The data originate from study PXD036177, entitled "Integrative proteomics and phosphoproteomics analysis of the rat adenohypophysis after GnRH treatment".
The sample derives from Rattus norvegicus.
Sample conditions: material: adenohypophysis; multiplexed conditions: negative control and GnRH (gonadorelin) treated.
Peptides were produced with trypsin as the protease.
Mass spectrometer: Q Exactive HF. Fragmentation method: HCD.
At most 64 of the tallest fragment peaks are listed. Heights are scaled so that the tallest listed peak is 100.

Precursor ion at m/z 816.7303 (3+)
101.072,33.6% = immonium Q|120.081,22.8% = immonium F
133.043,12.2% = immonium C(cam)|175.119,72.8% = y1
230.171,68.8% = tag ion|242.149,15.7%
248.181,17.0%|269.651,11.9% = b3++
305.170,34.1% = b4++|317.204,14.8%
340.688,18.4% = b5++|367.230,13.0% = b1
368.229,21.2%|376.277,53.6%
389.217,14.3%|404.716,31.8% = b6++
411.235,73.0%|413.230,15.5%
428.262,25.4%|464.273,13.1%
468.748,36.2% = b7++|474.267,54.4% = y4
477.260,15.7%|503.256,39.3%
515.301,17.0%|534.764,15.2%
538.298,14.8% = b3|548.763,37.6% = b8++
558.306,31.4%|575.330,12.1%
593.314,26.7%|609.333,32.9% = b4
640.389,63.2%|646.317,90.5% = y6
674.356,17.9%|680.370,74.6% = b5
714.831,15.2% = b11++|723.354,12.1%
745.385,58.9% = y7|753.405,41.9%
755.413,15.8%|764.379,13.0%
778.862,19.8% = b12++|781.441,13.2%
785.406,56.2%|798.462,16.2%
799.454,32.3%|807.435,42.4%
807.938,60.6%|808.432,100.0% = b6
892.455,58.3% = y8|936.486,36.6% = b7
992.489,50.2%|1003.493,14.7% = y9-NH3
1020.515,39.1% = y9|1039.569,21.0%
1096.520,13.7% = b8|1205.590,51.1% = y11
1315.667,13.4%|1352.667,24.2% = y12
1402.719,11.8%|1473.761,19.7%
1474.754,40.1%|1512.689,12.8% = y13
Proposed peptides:
1) [TMT6plex]-HGNAAQQC[Carbamidomethyl]FGQQFVGDALDR	0.99
Modifications: a TMT 6/10/11-plex tag on the N-terminus and carbamidomethylation on C8
Molecular formula: C101[13C]4H159N32[15N]O33S
Calculated mass: 2447.1603 Da
Precursor mass error: +3.6 ppm
Explained intensity: 53%
Cleavages seen: 14 of 19
Residues whose order the peaks leave open: G2-N3, G10-Q11, G15-D16, A17-D19